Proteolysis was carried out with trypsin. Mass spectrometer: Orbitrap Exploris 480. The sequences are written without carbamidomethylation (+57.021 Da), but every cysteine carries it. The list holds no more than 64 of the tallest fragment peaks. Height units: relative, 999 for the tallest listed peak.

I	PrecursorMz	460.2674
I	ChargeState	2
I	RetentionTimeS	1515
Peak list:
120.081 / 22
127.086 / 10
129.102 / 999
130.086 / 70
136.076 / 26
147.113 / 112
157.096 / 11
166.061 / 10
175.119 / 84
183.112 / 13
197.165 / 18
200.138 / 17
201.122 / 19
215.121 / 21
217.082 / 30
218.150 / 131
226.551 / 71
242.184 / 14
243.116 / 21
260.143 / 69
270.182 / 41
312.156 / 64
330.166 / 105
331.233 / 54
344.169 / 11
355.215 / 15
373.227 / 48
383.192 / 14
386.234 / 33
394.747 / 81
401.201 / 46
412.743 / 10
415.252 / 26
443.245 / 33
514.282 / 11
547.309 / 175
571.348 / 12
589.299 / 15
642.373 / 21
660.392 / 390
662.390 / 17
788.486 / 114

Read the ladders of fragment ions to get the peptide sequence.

At charge 2+, a precursor m/z of 460.2674 gives a neutral mass of 918.520 Da.

y ions: C-terminus first, starting mass water plus a proton (19.018):
y1 147.113: +128.095 = K
y2 218.150: +71.037 = A
y3 331.233: +113.083 = L/I
y5 547.309: +216.076 = a gap that may be D + T, or E + S (this step gives no order)
y6 660.392: +113.083 = L/I
y7 788.486: +128.094 = K
Gap from the last y ion to MH+: 131.04 = M

b fragments, read from the N-terminus, starting with one proton (1.007):
b2 260.143: +259.136 = a gap that may be K + M (this step gives no order)
b3 373.227: +113.084 = L/I
b5 589.299: +216.072 = a gap that may be D + T, or E + S (this step gives no order)
Delta mass, final b ion to full peptide (MH+ minus water): 312.22 = maybe R + R

Combined: MKL[216.072]LAK. These steps give only the mass of each gap. Leu and Ile weigh the same, so both are written L.

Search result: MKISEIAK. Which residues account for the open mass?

The gap of 216.072 is SE, calculated 216.075.
Whole peptide: calculated 918.521 Da, measured 918.520.

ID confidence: 0.99
Matched peaks: 147.113 (y_1+), 218.150 (y_2+), 331.233 (y_3+), 547.309 (y_5+), 660.392 (y_6+), 788.486 (y_7+), 394.747 (y_7++), 260.143 (b_2+), 373.227 (b_3+), 589.299 (b_5+), 129.102 (y_1-H2O+), 130.086 (y_1-NH3+), 200.138 (y_2-H2O+), 201.122 (y_2-NH3+), 443.245 (y_4-NH3+), 386.234 (y_7-NH3++), 243.116 (b_2-NH3+), 355.215 (b_3-H2O+), 217.082 (SE internal), 242.184 (KI internal), 312.156 (ISE-H2O internal), 330.166 (ISE internal), 401.201 (SEIA internal)